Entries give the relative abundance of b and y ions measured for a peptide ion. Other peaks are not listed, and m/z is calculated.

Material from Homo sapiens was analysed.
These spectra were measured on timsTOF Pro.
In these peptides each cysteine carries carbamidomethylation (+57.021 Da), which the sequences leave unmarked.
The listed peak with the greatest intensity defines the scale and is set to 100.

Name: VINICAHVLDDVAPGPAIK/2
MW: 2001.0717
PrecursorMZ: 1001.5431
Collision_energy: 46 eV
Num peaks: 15
327.203 29 b3
440.287 48 b4
485.308 62 y5
582.361 95 y6
600.317 52 b5
653.398 60 y7
671.354 64 b6
752.466 100 y8
808.413 77 b7
867.493 50 y9
907.482 64 b8
1095.604 48 y11
1135.593 76 b10
1194.673 70 y12
1420.725 57 b13

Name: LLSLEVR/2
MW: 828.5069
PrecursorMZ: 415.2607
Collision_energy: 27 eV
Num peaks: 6
227.175 15 b2
314.207 10 b3
403.230 19 y3
516.314 100 y4
603.346 18 y5
716.430 16 y6

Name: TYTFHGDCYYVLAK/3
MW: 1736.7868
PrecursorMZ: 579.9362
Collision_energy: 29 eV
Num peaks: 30
218.150 10 y2
265.118 15 b2
331.234 17 y3
366.166 15 b3
411.674 15 b7++
430.302 18 y4
458.733 20 y7++
491.690 16 b8++
513.234 15 b4
573.221 11 b9++
593.366 64 y5
613.287 62 y10++
650.293 16 b5
654.753 10 b10++
686.821 39 y11++
704.287 8 b11++
707.315 12 b6
737.345 100 y12++
756.429 13 y6
818.877 59 y13++
822.342 6 b7
916.460 12 y7
982.372 12 b8
1031.487 21 y8
1088.508 17 y9
1145.436 21 b9
1225.567 15 y10
1308.499 9 b10
1372.635 1 y11
1473.683 8 y12

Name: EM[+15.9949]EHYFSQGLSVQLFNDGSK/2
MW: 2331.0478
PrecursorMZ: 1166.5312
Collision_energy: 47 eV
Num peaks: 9
277.085 100 b2
406.193 54 y4
667.305 81 y6
780.389 26 y7
853.319 36 b6
1068.409 11 b8
1094.548 46 y10
1238.515 28 b10
1264.653 73 y12

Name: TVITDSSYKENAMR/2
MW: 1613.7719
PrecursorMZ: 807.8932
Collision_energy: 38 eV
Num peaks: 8
491.239 100 y4
530.282 81 b5
620.282 36 y5
748.377 39 y6
998.472 63 y8
1085.504 45 y9
1200.531 50 y10
1301.579 47 y11

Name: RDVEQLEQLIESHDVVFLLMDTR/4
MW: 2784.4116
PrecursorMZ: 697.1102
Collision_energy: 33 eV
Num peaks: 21
276.167 44 y2
391.194 35 y3
500.246 73 b4
522.234 38 y4
628.305 90 b5
635.318 71 y5
716.866 73 y12++
741.389 71 b6
748.402 45 y6
837.930 87 y14++
846.913 100 b14++
870.432 58 b7
895.471 85 y7
896.447 41 b15++
945.981 50 b16++
958.501 57 y16++
998.490 41 b8
1019.516 70 b17++
1023.022 37 y17++
1208.634 34 y10
1561.768 45 y13

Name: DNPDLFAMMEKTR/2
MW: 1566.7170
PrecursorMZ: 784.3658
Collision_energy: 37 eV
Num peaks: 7
442.157 47 b4
702.309 49 b6
795.385 44 y6
866.422 100 y7
1013.491 61 y8
1126.575 51 y9
1164.470 38 b10

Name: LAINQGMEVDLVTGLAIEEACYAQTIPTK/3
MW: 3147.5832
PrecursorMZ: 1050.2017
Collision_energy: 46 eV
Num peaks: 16
248.160 80 y2
345.213 63 y3
458.297 84 y4
540.314 38 b5
559.345 41 y5
728.376 38 b7
758.441 72 y7
921.504 45 y8
956.487 41 b9
1071.514 32 b10
1081.535 24 y9
1097.059 64 y20++
1152.572 38 y10
1184.598 48 b11
1410.657 35 y12
1554.820 100 b15

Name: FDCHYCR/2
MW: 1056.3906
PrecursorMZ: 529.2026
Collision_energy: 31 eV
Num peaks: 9
263.103 15 b2
335.150 24 y2
423.133 23 b3
498.213 99 y3
560.192 19 b4
635.272 100 y4
723.255 17 b5
795.302 60 y5
910.329 32 y6

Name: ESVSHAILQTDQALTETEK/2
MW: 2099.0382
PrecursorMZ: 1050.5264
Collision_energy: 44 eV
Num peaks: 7
506.246 100 y4
611.278 94 b6
720.377 27 y6
837.446 56 b8
1181.580 30 b11
1263.606 77 y11
1376.690 31 y12

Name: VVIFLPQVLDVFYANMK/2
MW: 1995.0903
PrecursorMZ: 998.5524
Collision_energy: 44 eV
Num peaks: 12
312.228 100 b3
392.196 25 y3
459.297 42 b4
572.381 46 b5
626.297 54 y5
669.433 29 b6
773.365 34 y6
872.433 24 y7
987.460 44 y8
1100.544 25 y9
1370.808 7 b12
1424.724 32 y12

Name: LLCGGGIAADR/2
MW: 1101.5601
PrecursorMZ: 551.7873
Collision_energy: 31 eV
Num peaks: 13
227.175 8 b2
361.183 9 y3
387.206 12 b3
432.220 35 y4
545.304 21 y5
602.326 21 y6
659.347 45 y7
671.354 6 b7
716.369 100 y8
813.429 9 b9
876.399 98 y9
928.456 10 b10
989.483 9 y10

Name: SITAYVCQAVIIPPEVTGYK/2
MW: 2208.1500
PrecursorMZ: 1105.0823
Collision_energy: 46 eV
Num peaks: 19
367.198 63 y3
468.245 79 y4
536.271 50 b5
567.314 31 y5
635.340 59 b6
696.356 47 y6
793.409 62 y7
795.371 100 b7
890.462 84 y8
923.429 56 b8
994.466 86 b9
1003.546 58 y9
1093.535 63 b10
1116.630 36 y10
1206.619 34 b11
1215.698 38 y11
1319.703 80 b12
1414.794 41 y13
1574.825 6 y14